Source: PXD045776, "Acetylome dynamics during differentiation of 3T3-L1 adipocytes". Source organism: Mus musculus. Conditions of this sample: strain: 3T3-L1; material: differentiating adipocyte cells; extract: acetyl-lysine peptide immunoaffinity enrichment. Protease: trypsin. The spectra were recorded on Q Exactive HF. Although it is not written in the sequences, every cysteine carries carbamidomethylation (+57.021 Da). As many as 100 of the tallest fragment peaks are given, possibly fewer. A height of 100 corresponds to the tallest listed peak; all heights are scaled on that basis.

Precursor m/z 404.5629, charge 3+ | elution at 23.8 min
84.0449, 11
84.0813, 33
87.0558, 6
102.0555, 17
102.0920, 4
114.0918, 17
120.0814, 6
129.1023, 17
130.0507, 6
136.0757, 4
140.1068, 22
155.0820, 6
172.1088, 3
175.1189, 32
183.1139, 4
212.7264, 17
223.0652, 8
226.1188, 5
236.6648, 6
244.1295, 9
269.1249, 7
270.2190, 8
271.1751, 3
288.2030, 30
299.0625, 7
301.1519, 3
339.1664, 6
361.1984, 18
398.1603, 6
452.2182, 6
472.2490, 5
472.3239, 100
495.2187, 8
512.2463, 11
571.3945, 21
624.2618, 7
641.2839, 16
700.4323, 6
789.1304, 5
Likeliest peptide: KDPGNEVK[+56.0262]LR
Estimated probability: 0.90
Formula: C52H90N16O17; Monoisotopic mass: 1210.6670 Da; Precursor error: -0.1 ppm; Matched intensity: 66%; Backbone bonds with an ion: 6 of 9; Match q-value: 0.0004; Protein match: Enoyl-CoA delta isomerase 2 (Eci2, Q9WUR2); Organism: Mus musculus; Residues whose order the peaks leave open: K1-D2, P3-N5
What each peak is:
E-18 immonium	84.0449
K-17 immonium	84.0813
N immonium	87.0558
E immonium	102.0555
PG internal	155.0820
y1	175.1189
b2-18	226.1188
y3^2+	236.6648
b2	244.1295
PGN internal	269.1249
y2-17	271.1751
y2	288.2030
y3	472.3239
b5-17	495.2187
b5	512.2463
y4	571.3945
b6-17	624.2618
b6	641.2839
y5	700.4323